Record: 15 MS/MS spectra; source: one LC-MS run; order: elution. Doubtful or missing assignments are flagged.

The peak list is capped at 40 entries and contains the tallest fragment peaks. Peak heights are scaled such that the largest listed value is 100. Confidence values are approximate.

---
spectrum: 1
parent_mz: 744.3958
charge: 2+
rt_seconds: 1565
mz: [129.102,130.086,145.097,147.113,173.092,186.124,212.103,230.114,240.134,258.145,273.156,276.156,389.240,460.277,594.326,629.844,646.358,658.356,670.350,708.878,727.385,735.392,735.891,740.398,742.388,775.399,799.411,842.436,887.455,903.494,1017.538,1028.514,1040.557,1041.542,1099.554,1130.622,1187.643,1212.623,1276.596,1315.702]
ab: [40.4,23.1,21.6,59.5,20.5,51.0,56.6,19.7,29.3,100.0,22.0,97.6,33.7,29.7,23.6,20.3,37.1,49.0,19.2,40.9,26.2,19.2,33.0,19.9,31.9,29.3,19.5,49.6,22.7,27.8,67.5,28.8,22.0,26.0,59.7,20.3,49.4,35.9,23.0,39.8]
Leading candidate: ATGAGLNKEWAIEK
Estimated probability: 99%
Competing matches: none close
Theoretical neutral mass: 1486.7780 Da; Cleavages seen: 13 of 13; Species: Flavobacterium johnsoniae
Assignments:
y1+ +K 147.113
y2+ +E 276.156
y3+ +I 389.240
y4+ +A 460.277
y5+ +W 646.358
y6+ +E 775.399
y7+ +K 903.494
y8+ +N 1017.538
y9+ +L 1130.622
y10+ +G 1187.643
y10++ 594.326
y11++ +A 629.844
y12+ +G 1315.702
y12++ 658.356
y13++ +T 708.878
b2+ +AT 173.092
b3+ +G 230.114
b9+ 842.436
b10+ +W 1028.514
b11+ +A 1099.554
y1-H2O+ 129.102
y1-NH3+ 130.086
y2-H2O+ 258.145
b3-H2O+ 212.103
a2+ 145.097
precursor-H2O++ 735.392
precursor-H2O++ iso1 735.891

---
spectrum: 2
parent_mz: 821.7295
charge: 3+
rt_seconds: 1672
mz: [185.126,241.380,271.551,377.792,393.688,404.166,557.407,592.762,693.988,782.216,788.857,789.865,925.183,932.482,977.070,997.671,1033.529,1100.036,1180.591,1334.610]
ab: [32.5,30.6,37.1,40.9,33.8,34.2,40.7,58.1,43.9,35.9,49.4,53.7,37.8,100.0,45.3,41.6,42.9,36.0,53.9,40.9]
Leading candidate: EHHTIGMGSYAVFTGTDGNVNKK
Estimated probability: 60%
Competing matches: none close
Assignments:
y9+ 932.482
y10+ +T 1033.529
y11+ +F 1180.591
b3+ +EHH 404.166
b11++ 592.762

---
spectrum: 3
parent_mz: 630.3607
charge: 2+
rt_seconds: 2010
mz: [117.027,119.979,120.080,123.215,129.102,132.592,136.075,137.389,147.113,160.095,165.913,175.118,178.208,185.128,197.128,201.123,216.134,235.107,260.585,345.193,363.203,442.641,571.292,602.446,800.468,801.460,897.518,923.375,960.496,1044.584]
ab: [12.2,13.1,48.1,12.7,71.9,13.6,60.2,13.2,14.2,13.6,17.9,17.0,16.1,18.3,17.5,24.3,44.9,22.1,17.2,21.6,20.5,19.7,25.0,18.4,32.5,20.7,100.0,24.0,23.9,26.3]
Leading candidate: SKFPPGSWILK
Estimated probability: 90%
Competing matches: none close
Theoretical neutral mass: 1258.7074 Da; Cleavages seen: 4 of 10; Species: Flavobacterium johnsoniae
Assignments:
y1+ +K 147.113
y7+ 800.468
y8+ +P 897.518
y9+ +F 1044.584
b2+ +SK 216.134
b3+ +F 363.203
y1-H2O+ 129.102
b3-H2O+ 345.193
Imm-F 120.080

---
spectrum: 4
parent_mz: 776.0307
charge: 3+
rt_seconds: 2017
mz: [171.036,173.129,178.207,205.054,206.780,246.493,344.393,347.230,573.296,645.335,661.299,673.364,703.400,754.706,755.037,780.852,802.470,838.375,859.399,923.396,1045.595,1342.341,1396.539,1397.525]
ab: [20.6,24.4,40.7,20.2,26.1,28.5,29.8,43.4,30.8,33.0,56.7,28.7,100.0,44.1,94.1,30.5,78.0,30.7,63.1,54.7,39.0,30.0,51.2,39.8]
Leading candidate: M[+15.9949]RLEDFDNDEDKVIQDSLK
Estimated probability: 90%
Competing matches: none close
Theoretical neutral mass: 2325.0795 Da; Cleavages seen: 8 of 18; Species: Flavobacterium johnsoniae
Assignments:
y3+ +SLK 347.230
y6+ +IQD 703.400
y7+ +V 802.470
y9+ +DK 1045.595
y11++ +DE 645.335
b5+ 661.299
b7+ +FD 923.396
b11+ 1396.539
b7-CH4SO+ 859.399
precursor-CH4SO+++ 754.706
precursor-CH4SO+++ iso1 755.037

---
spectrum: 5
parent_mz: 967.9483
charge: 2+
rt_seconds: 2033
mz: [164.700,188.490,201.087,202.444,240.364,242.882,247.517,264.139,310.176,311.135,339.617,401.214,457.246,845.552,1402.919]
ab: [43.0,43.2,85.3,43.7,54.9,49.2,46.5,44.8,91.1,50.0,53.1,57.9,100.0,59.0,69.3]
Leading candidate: EAAGLNKDNSWYEFYK
Estimated probability: 60%
Competing matches: none close
Assignments:
y2+ +YK 310.176
y3+ +F 457.246
b2+ +EA 201.087
b4-H2O+ 311.135

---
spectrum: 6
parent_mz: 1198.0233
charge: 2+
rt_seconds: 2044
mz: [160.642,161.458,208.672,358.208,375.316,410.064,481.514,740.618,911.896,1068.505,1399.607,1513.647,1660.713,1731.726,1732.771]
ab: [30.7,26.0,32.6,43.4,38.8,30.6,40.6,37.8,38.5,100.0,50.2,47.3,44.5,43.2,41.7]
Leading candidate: GGSIADYAFNDSEPDKMTAYDK
Estimated probability: 60%
Competing matches: none close
Assignments:
y9+ 1068.505
y12+ +DSE 1399.607
y13+ +N 1513.647
y14+ +F 1660.713

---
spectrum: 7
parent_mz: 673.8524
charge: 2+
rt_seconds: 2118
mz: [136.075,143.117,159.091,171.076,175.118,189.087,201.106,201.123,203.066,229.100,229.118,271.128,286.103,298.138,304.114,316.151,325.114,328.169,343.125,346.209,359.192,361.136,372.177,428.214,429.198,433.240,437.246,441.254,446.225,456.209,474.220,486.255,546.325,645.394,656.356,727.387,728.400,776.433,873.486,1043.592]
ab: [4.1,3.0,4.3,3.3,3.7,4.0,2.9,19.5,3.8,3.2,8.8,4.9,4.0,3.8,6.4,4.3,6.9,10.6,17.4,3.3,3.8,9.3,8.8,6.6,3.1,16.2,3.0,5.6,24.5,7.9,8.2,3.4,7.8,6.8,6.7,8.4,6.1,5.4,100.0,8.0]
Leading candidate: SDTGIPMVISQAK
Estimated probability: 99%
Competing matches: none close
Theoretical neutral mass: 1345.6912 Da; Cleavages seen: 9 of 12; Species: Flavobacterium johnsoniae
Assignments:
y3+ +QAK 346.209
y4+ +S 433.240
y5+ +I 546.325
y6+ +V 645.394
y7+ +M 776.433
y8+ +P 873.486
y8++ 437.246
y10+ +GI 1043.592
b2+ +SD 203.066
b3+ +T 304.114
b4+ +G 361.136
b5+ +I 474.220
y2-NH3+ 201.123
b3-H2O+ 286.103
b4-H2O+ 343.125
b5-H2O+ 456.209
a5+ 446.225
PM-CO internal 201.106
PM internal 229.100
PMV internal 328.169
IPMV internal 441.254

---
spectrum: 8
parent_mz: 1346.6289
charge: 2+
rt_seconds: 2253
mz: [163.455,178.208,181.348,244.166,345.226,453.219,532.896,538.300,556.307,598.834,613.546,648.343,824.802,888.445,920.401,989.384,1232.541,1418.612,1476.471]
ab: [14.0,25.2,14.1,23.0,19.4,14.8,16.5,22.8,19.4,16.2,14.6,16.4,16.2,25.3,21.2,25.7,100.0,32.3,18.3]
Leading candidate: IVNASAVQYNDVWPSQC[+57.0215]EC[+57.0215]NLPK
Estimated probability: 60%
Competing matches: none close
Assignments:
y2+ +PK 244.166
y7+ 920.401
y10+ +PSQ 1232.541
y11+ +W 1418.612
b6+ 556.307
b6-H2O+ 538.300

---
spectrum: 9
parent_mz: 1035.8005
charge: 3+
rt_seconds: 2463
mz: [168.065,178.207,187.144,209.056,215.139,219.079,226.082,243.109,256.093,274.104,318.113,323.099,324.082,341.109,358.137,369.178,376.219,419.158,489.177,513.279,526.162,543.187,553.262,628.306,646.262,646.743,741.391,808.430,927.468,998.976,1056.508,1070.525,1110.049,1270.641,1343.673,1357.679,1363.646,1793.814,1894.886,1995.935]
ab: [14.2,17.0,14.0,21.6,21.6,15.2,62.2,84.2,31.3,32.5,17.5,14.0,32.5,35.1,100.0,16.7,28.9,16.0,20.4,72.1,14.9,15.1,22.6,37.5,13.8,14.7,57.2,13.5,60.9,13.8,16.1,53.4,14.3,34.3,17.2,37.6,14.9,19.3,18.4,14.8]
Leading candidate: NQDM[+15.9949]AYNGTITTADSYSSIEWLDHSAAK
Estimated probability: 90%
Competing matches: none close
Theoretical neutral mass: 3104.3669 Da; Cleavages seen: 9 of 27; Species: Flavobacterium johnsoniae
Assignments:
y4+ 376.219
y5+ +H 513.279
y6+ +D 628.306
y7+ +L 741.391
y8+ +W 927.468
y9+ +E 1056.508
y12+ +SSI 1343.673
b2+ +NQ 243.109
b3+ +D 358.137
b2-NH3+ 226.082
b3-NH3+ 341.109
TI-CO internal 187.144
TI internal 215.139
M[+15.9949]A internal 219.079
ADS-H2O internal 256.093
ADS internal 274.104

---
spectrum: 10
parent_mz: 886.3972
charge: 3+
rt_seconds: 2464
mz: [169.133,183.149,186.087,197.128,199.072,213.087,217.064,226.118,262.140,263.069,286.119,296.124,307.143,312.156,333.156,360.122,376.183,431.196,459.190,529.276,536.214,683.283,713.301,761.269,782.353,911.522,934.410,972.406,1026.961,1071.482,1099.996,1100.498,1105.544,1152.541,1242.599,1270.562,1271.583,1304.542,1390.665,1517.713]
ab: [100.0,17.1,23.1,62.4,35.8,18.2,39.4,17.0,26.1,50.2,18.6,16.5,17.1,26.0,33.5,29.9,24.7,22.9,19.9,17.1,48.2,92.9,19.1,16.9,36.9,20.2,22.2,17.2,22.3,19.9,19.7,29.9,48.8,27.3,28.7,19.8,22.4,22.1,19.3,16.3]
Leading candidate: M[+15.9949]DPVFGQLSFDDHEQIVFC[+57.0215]NDK
Estimated probability: 90%
Competing matches: none close
Theoretical neutral mass: 2656.1574 Da; Cleavages seen: 9 of 21; Species: Flavobacterium johnsoniae
Assignments:
y2+ +DK 262.140
y3+ +N 376.183
y4+ +C[+57.0215] 536.214
y5+ +F 683.283
y6+ +V 782.353
y9+ +EQI 1152.541
y18++ 1099.996
b2+ +M[+15.9949]D 263.069
b3+ +P 360.122
b4+ +V 459.190
y10-H2O+ 1271.583
b2-CH4SO+ 199.072
b3-CH4SO+ 296.124
a4+ 431.196
DPV internal 312.156
FGQ internal 333.156
PVFGQ internal 529.276
y18++ iso1 1100.498

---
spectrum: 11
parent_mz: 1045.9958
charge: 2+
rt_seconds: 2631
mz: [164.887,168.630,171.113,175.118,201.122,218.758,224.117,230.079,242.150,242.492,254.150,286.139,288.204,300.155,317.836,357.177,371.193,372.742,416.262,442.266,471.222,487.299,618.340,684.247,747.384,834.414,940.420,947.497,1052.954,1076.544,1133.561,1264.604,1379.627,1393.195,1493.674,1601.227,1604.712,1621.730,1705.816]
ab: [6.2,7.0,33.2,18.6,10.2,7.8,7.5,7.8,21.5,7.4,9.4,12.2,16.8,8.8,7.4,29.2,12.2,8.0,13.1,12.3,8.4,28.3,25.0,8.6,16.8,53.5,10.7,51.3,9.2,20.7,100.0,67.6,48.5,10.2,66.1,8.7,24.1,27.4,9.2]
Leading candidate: AVADLQNDMGELSEMAQIR
Estimated probability: 99%
Competing matches: none close
Theoretical neutral mass: 2089.9772 Da; Cleavages seen: 17 of 18; Species: Flavobacterium johnsoniae
Assignments:
y1+ +R 175.118
y2+ +I 288.204
y3+ +Q 416.262
y4+ +A 487.299
y5+ +M 618.340
y6+ +E 747.384
y7+ +S 834.414
y8+ +L 947.497
y9+ +E 1076.544
y10+ +G 1133.561
y11+ +M 1264.604
y12+ +D 1379.627
y13+ +N 1493.674
y14+ +Q 1621.730
b2+ +AV 171.113
b3+ +A 242.150
b4+ +D 357.177
b9-H2O+ 940.420
LS internal 201.122
ND internal 230.079
VAD internal 286.139
ADL internal 300.155
DLQN internal 471.222

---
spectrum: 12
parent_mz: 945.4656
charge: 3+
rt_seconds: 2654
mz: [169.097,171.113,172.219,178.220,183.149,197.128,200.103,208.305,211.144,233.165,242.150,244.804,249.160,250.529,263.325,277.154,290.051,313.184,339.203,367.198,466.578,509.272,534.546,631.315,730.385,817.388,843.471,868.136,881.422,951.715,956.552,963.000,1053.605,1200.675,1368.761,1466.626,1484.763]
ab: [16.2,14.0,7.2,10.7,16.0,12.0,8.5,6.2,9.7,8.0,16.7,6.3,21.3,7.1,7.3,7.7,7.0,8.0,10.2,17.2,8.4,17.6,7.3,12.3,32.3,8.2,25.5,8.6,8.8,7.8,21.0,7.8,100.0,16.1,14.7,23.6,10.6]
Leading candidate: LYELDGYGHGMTEPAFPLLVNEVNR
Estimated probability: 90%
Competing matches: none close
Theoretical neutral mass: 2833.3745 Da; Cleavages seen: 8 of 24; Species: Flavobacterium johnsoniae
Assignments:
y5+ 631.315
y6+ +V 730.385
y7+ +L 843.471
y8+ +L 956.552
y9+ +P 1053.605
y10+ +F 1200.675
y12+ +PA 1368.761
b2+ +LY 277.154
b13+ 1466.626
a2+ 249.160
PA internal 169.097
PL-CO internal 183.149
PL internal 211.144

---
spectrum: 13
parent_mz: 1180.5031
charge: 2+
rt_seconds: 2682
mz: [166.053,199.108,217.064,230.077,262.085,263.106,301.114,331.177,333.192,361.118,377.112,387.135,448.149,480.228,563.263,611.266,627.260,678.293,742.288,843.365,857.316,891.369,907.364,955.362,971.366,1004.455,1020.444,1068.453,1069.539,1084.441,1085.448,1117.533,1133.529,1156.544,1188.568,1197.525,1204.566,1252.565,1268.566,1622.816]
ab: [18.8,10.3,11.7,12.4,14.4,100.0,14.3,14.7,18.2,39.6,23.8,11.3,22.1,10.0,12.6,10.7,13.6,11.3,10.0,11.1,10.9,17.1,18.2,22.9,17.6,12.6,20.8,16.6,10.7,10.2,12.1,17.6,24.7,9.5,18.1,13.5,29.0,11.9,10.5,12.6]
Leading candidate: MNDAFDGNNLALLNDDM[+15.9949]M[+15.9949]WK
Estimated probability: 90%
Competing matches: M[+15.9949]NDAFDGNNLALLNDDMM[+15.9949]WK - 10%
The doubt is over which residue is modified.
Theoretical neutral mass: 2358.9919 Da; Cleavages seen: 10 of 19; Species: Flavobacterium johnsoniae
Assignments, assuming the first:
y2+ +WK 333.192
y3+ +M[+15.9949] 480.228
y4+ +M[+15.9949] 627.260
y5+ +D 742.288
y6+ +D 857.316
y7+ +N 971.366
y8+ +L 1084.441
y9+ +L 1197.525
y10+ +A 1268.566
b3+ +MND 361.118
y4-CH4SO+ 563.263
y5-CH4SO+ 678.293
y7-CH4SO+ 907.364
y8-CH4SO+ 1020.444
y9-CH4SO+ 1133.529
y10-CH4SO+ 1204.566
NDA internal 301.114
y8+ iso1 1085.448

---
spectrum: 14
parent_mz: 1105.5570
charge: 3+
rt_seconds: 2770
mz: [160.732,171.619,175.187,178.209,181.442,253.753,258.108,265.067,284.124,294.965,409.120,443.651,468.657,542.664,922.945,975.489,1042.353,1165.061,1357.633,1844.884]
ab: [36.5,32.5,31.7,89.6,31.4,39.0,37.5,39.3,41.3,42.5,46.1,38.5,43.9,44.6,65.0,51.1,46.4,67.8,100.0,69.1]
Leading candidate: AALEGFITLAPDALSPLGGYPGNDDEGRELQK
Estimated probability: 60%
Competing matches: none close
Assignments:
y12+ 1357.633
y17+ 1844.884
y17++ 922.945
APD internal 284.124

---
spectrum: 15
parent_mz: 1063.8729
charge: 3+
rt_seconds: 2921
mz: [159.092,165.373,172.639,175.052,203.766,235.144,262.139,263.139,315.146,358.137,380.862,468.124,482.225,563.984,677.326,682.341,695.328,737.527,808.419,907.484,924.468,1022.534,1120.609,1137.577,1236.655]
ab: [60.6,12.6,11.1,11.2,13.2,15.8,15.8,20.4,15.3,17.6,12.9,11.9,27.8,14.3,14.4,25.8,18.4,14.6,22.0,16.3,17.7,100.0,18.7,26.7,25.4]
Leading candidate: VYWQDGGQIVPPQDKEIVNVIESLGYDK
Estimated probability: 90%
Competing matches: none close
Theoretical neutral mass: 3188.6030 Da; Cleavages seen: 8 of 27; Species: Flavobacterium johnsoniae
Assignments:
y2+ +DK 262.139
y4+ +GY 482.225
y6+ +SL 682.341
y8+ +IE 924.468
y10+ +NV 1137.577
y11+ +V 1236.655
y18++ 1022.534
b2+ +VY 263.139
a2+ 235.144
WQ internal 315.146
QDGG internal 358.137
Imm-W 159.092

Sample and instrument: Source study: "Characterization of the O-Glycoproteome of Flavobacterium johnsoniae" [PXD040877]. Sample species: Flavobacterium johnsoniae UW101. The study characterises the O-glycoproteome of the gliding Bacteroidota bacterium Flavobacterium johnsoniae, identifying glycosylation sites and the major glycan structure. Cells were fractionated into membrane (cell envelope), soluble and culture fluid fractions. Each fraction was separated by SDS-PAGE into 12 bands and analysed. Experimental condition: strain: UW101; extract: SDS-PAGE gel bands, trypsin digest. Protease used: trypsin. These spectra were measured on Orbitrap Fusion Lumos.